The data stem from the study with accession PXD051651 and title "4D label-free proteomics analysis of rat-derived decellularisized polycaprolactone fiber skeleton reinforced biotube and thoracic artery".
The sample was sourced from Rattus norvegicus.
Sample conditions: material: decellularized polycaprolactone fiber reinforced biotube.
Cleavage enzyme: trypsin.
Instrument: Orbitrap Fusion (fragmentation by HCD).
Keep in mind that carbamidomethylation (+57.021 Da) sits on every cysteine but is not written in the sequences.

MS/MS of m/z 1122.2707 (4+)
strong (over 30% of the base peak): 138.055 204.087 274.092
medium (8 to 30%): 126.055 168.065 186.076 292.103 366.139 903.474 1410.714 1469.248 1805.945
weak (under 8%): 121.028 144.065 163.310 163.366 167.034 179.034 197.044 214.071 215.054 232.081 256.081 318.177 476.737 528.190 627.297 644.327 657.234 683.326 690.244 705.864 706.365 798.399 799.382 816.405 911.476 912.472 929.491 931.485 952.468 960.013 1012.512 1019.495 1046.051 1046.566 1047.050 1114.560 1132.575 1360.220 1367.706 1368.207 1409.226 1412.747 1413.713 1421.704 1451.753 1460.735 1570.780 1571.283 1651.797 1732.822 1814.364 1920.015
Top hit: ISDTN[Glycan:HexNAc4Hex4NeuAc1]ITAIPQGLPTSISELHLDGNK
How sure: 0.90
Molecular formula: C185H305N37O90; Matched intensity: 82%; Bond coverage: 6 of 25; From protein: Decorin (Dcn, Q01129); Protein positions: 202-227; Taxon: Rattus norvegicus; Precursor neutral mass: 4485.054 Da
Ion assignments: {"318.18": "y3", "1012.51": "y9", "1410.71": "y13", "705.86": "y13 2+", "1805.95": "y17", "903.47": "y17 2+", "960.01": "y18 2+", "1046.05": "y20 2+", "644.33": "b6", "816.41": "b8", "929.49": "b9", "627.30": "b6-NH3", "798.40": "b8-H2O", "799.38": "b8-NH3", "911.48": "b9-H2O", "912.47": "b9-NH3", "138.06": "HexNAc fragment", "144.07": "HexNAc fragment", "168.07": "HexNAc-2H2O", "186.08": "HexNAc-H2O", "204.09": "HexNAc", "274.09": "NeuAc-H2O", "292.10": "NeuAc", "366.14": "HexHexNAc", "528.19": "Hex2HexNAc", "657.23": "HexHexNAcNeuAc", "1367.71": "Y0 2+", "1469.25": "Y1 2+", "1570.78": "Y2 2+", "1651.80": "Y3 2+", "1732.82": "Y4 2+", "706.37": "y13 2+ iso1", "1368.21": "Y0 2+ iso1", "1571.28": "Y2 2+ iso1"}